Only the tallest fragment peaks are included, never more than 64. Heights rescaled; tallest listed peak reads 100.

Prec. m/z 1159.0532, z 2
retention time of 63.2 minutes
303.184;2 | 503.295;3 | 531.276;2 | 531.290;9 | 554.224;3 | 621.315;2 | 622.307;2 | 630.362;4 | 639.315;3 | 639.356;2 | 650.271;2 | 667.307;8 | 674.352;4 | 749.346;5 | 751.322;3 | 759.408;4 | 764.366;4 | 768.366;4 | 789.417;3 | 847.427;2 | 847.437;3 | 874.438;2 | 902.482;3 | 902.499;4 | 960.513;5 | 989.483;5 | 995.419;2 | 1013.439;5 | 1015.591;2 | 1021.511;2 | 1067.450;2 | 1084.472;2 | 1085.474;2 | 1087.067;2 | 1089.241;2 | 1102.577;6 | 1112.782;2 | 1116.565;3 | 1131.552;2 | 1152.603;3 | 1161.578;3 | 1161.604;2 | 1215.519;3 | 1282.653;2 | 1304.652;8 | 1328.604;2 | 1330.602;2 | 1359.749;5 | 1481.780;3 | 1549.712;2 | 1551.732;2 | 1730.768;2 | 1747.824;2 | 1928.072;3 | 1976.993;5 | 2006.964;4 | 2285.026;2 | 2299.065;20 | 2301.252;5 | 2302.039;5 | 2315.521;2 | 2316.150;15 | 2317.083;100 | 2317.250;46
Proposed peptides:
1. YFNELTNMAMLTEEVGEVAR - secure
Modifications: none | Monoisotopic mass: 2316.0766 Da | Precursor mass error: +6.6 ppm | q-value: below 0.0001 | Observed mass: 2316.092 Da | Order taken from the database: Y1-F2, N3-E4, N7-M8, T12-E13, G16-R20
Assignments:
303.184;2 [?] | 503.295;3 [?] | 531.276;2 [?] | 531.290;9 [y5] | 554.224;3 [b4] | 621.315;2 [?] | 622.307;2 [?] | 630.362;4 [y6] | 639.315;3 [a5] | 639.356;2 [?] | 650.271;2 [b5-NH3] | 667.307;8 [b5] | 674.352;4 [?] | 749.346;5 [?] | 751.322;3 [b6-NH3] | 759.408;4 [y7] | 764.366;4 [?] | 768.366;4 [b6] | 789.417;3 [?] | 847.427;2 [?] | 847.437;3 [?] | 874.438;2 [?] | 902.482;3 [?] | 902.499;4 [?] | 960.513;5 [?] | 989.483;5 [y9] | 995.419;2 [b8-H2O] | 1013.439;5 [b8] | 1015.591;2 [?] | 1021.511;2 [?] | 1067.450;2 [b9-NH3] | 1084.472;2 [b9] | 1085.474;2 [b9 isotope] | 1087.067;2 [?] | 1089.241;2 [?] | 1102.577;6 [y10] | 1112.782;2 [?] | 1116.565;3 [?] | 1131.552;2 [?] | 1152.603;3 [?] | 1161.578;3 [?] | 1161.604;2 [?] | 1215.519;3 [b10] | 1282.653;2 [?] | 1304.652;8 [y12] | 1328.604;2 [b11] | 1330.602;2 [?] | 1359.749;5 [?] | 1481.780;3 [?] | 1549.712;2 [y14] | 1551.732;2 [?] | 1730.768;2 [?] | 1747.824;2 [?] | 1928.072;3 [?] | 1976.993;5 [?] | 2006.964;4 [y18] | 2285.026;2 [?] | 2299.065;20 [?] | 2301.252;5 [?] | 2302.039;5 [?] | 2315.521;2 [?] | 2316.150;15 [?] | 2317.083;100 [precursor] | 2317.250;46 [?]

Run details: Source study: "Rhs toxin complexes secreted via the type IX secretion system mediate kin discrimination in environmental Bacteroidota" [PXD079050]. Taxonomy: Chryseobacterium nematophagum. Experimental condition: material: culture supernatant (secreted proteins); genotype: wild type; time: overnight culture; extract: TCA precipitation. Proteolysis: trypsin. Which instrument? timsTOF HT.